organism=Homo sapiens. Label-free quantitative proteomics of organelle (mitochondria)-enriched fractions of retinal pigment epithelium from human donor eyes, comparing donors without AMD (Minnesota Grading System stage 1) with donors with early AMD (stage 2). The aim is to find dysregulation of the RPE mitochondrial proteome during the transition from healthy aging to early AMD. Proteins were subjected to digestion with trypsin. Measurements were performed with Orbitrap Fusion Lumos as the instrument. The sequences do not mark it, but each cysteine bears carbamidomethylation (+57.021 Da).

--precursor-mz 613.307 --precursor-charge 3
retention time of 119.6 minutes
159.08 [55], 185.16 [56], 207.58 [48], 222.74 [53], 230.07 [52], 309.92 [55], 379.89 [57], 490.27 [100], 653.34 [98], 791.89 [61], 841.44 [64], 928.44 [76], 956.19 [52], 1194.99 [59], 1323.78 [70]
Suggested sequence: ASPALAHYVYDFLENK
ID confidence: 60%
Alternative assignments: something else (40%)
Measured neutral mass: 1836.899 Da
Ion assignments: 159.08 b2 | 490.27 int PALAH | 653.34 int PALAHY | 791.89 y13++ | 928.44 y7